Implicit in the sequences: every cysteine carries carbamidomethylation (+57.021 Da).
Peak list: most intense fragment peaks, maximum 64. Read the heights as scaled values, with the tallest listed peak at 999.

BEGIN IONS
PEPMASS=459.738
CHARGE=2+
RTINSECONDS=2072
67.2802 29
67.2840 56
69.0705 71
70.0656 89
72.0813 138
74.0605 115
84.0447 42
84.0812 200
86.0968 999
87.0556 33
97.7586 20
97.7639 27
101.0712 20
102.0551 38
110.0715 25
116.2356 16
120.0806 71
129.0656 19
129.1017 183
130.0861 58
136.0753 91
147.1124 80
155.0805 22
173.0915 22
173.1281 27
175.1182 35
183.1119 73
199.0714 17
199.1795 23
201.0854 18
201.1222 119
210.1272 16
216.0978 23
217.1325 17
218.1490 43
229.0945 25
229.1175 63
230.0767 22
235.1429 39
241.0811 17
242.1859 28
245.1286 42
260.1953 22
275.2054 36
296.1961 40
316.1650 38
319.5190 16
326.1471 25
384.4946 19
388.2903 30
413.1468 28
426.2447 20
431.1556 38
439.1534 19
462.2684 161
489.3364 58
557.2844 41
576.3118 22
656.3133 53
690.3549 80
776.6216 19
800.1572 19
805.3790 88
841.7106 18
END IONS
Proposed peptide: IDNNPFAK
Est. probability: 0.99
Competing matches: nothing close
Monoisotopic mass: 917.4607 Da
Explained intensity: 61%
Backbone bonds with an ion: 6 of 7
Peak labels:
| m/z | ion |
|---|---|
| 70.0656 | immonium P |
| 84.0812 | immonium K-NH3 |
| 86.0968 | immonium L/I |
| 87.0556 | immonium N |
| 120.0806 | immonium F |
| 129.1017 | y1-H2O |
| 130.0861 | y1-NH3 |
| 147.1124 | y1 |
| 201.1222 | a2 |
| 217.1325 | int. PF-CO |
| 218.1490 | y2 |
| 229.0945 | int. NN |
| 229.1175 | b2 |
| 230.0767 | int. DN |
| 245.1286 | int. PF |
| 316.1650 | int. PFA |
| 326.1471 | int. NNP |
| 462.2684 | y4 |
| 576.3118 | y5 |
| 690.3549 | y6 |
| 805.3790 | y7 |

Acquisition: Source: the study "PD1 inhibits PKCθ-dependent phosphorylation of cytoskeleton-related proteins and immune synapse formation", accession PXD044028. Sample origin: Homo sapiens. The study asks which intracellular pathways PD1 engagement targets in primary human T cells, using phosphoproteomics and PKCθ co-immunoprecipitation. These runs are PKCθ immunoprecipitates from CD4 T cells triggered with TCR-stimulatory beads carrying PDL1 (PD1 triggering) or a control protein (TACI). Recorded for this sample: material: primary CD4 T cells; extract: anti-PKCθ immunoprecipitation. Peptides were generated by digestion with trypsin.